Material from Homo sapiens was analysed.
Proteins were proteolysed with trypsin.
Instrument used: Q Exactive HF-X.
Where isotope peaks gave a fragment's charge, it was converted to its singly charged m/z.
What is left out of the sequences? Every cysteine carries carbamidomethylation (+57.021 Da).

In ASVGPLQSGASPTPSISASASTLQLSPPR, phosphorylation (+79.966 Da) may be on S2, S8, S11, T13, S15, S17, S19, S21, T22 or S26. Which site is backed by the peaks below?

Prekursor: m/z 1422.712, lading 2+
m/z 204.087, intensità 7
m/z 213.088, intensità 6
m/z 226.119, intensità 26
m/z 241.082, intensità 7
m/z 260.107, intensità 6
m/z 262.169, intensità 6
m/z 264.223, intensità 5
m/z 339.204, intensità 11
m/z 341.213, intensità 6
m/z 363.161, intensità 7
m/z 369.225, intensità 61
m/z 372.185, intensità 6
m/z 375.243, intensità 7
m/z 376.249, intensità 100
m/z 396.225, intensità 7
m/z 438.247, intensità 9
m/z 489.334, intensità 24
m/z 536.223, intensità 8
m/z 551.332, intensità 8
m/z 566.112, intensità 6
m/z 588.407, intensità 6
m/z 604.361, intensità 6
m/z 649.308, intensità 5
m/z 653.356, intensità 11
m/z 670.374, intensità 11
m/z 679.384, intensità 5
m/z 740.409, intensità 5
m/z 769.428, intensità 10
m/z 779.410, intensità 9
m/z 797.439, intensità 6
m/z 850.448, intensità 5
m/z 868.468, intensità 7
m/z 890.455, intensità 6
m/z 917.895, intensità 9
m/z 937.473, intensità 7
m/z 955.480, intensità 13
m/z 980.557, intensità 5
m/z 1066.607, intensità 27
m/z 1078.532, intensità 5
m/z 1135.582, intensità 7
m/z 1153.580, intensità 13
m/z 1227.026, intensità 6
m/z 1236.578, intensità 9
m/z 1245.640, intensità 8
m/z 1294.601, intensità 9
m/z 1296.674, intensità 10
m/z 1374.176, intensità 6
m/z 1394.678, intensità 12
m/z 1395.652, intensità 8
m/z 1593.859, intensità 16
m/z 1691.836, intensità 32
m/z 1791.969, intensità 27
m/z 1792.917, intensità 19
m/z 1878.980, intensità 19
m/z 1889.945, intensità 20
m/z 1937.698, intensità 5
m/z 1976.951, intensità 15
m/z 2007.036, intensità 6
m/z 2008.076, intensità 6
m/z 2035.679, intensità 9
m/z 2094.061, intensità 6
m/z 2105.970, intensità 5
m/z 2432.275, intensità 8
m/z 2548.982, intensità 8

The modification lies on S26, hence ASVGPLQSGASPTPSISASASTLQLS(+79.97)PPR. Take y4 at 536.223, y5 at 649.308 and y7 at 890.455: this evidence fits S26 and not T22. When tested against y4 at 536.223, y5 at 649.308 and y7 at 890.455, the placement at S26 holds and the placement at S21 does not. The fragment evidence, y4 at 536.223, y5 at 649.308 and y7 at 890.455, agrees with S26 but not with S19.

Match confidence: 99%
Annotated peaks:
ion	m/z
internal-PLQ	339.204
y3	369.225
internal-GPLQ	396.225
y4-H3PO4	438.247
y4	536.223
y5-H3PO4	551.332
y5	649.308
b7	653.356
y6-H3PO4	679.384
b9-H2O	779.410
y16-H3PO4++	797.439
b10-H2O	850.448
b10	868.468
y7	890.455
b11-H2O	937.473
b11	955.480
y9-H3PO4	980.557
y9	1078.532
b13-H2O	1135.582
b13	1153.580
y11	1236.578
y13-H3PO4	1296.674
y13	1394.678
y16-H3PO4	1593.859
y16	1691.836
y18-H3PO4	1791.969
y17	1792.917
y19-H3PO4	1878.980
y18	1889.945
y19	1976.951
y21-H3PO4	2007.036
y22-H3PO4	2094.061
y25-H3PO4	2432.275